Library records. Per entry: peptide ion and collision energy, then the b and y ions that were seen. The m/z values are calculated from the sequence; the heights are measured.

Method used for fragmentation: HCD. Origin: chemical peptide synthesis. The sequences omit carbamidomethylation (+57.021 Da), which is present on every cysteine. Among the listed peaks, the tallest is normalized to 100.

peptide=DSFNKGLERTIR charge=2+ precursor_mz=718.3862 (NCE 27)
175.119 16 y1
203.066 1 b2
288.203 3 y2
389.251 2 y3
422.754 2 y7^2
486.801 3 y8^2
543.823 2 y9^2
545.352 6 y4
592.273 1 b5
617.357 2 y10^2
649.294 1 b6
660.873 100 y11^2
844.500 3 y7
891.421 3 b8
1261.654 4 b11

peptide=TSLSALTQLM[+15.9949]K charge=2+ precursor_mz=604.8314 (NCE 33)
147.113 21 y1
189.087 64 b2
294.148 32 y2
302.171 9 b3
318.673 1 y5^2
375.215 2 y6^2
389.203 11 b4
407.232 29 y3
410.733 1 y7^2
460.240 6 b5
510.792 4 y9^2
535.291 19 y4
636.339 64 y5
674.372 2 b7
749.423 52 y6
820.460 48 y7
907.492 100 y8
1020.576 25 y9
1062.550 1 b10
1107.608 3 y10

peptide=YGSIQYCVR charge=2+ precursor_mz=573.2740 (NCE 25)
175.119 9 y1
221.092 25 b2
274.187 5 y2
308.124 30 b3
363.174 8 y5^2
419.716 5 y6^2
421.208 6 b4
434.218 20 y3
463.232 5 y7^2
491.742 3 y8^2
549.267 6 b5
597.281 66 y4
712.330 2 b6
725.340 100 y5
838.424 22 y6
872.361 1 b7
925.456 25 y7
971.429 1 b8
982.477 31 y8

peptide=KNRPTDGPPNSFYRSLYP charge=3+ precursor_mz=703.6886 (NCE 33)
116.071 100 y1
279.134 20 y2
299.177 7 b5^2
356.690 9 b6^2
385.201 9 b7^2
433.728 21 b8^2
482.254 9 b9^2
539.275 9 b10^2
573.783 6 y9^2
656.326 9 b12^2
712.374 40 b6
769.395 21 b7
798.414 8 y6
859.424 8 b15^2
866.448 7 b8
915.966 11 b16^2
945.483 8 y7
997.498 14 b17^2
1032.515 10 y8
1146.558 9 y9
1243.611 20 y10

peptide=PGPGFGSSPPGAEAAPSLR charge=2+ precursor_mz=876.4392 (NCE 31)
155.081 12 b2
175.119 9 y1
309.156 12 b4
456.224 17 b5
472.288 24 y4
513.246 6 b6
533.288 23 y11^2
543.325 7 y5
600.278 8 b7
614.362 11 y6
687.310 13 b8
743.405 6 y7
784.362 4 b9
799.402 55 y17^2
814.442 2 y8
827.913 20 y18^2
871.463 7 y9
968.516 23 y10
1065.569 100 y11
1138.516 2 b13
1152.601 23 y12
1239.633 12 y13
1280.591 4 b15
1296.654 29 y14
1443.723 6 y15
1500.744 4 y16

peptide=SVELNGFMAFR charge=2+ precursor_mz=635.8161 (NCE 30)
175.119 12 y1
187.108 77 b2
316.150 50 b3
322.187 9 y2
393.224 16 y3
429.234 3 b4
524.265 27 y4
671.333 17 y5
728.355 56 y6
842.398 100 y7
955.482 64 y8
1084.524 74 y9

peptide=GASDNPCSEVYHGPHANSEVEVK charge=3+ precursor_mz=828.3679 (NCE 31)
129.066 13 b2
147.113 12 y1
216.098 10 b3
246.181 26 y2
331.125 14 b4
375.224 8 y3
445.168 9 b5
474.292 6 y4
583.794 10 y11^2
652.323 10 y12^2
690.367 4 y6
733.855 6 y13^2
783.389 9 y14^2
804.410 6 y7
847.910 5 y15^2
875.447 8 y8
891.426 35 y16^2
897.368 35 b17^2
971.442 23 y17^2
1019.968 100 y18^2
1076.990 4 y19^2
1109.559 10 y10
1166.580 26 y11
1303.639 13 y12
1466.702 7 y13

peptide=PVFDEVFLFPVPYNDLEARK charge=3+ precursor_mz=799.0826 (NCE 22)
197.128 44 b2
344.197 11 b3
459.224 24 b4
553.285 100 y9^2
588.266 11 b5
651.346 70 y11^2
687.335 26 b6
724.880 43 y12^2
781.422 34 y13^2
834.403 28 b7
854.956 63 y14^2
904.491 27 y15^2
947.487 37 b8
969.012 14 y16^2
1026.526 16 y17^2
1094.556 41 b9
1100.060 71 y18^2
1105.564 53 y9
1149.594 10 y19^2
1301.685 30 y11

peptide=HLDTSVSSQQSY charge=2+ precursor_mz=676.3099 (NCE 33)
182.081 100 y1
251.150 55 b2
269.113 85 y2
327.166 6 b6^2
366.177 24 b3
370.682 18 b7^2
397.172 14 y3
467.225 19 b4
525.230 5 y4
542.257 10 b10^2
554.257 44 b5
585.773 8 b11^2
653.325 89 b6
740.357 61 b7
827.389 22 b8
955.448 43 b9
1083.506 27 b10

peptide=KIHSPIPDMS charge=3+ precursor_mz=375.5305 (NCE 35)
106.050 100 y1
190.126 1 b3^2
233.642 2 b4^2
237.090 4 y2
242.186 2 b2
282.169 20 b5^2
338.711 39 b6^2
379.245 17 b3
387.237 3 b7^2
444.751 10 b8^2
449.170 1 y4
466.277 18 b4
563.330 5 b5
676.414 25 b6
888.494 8 b8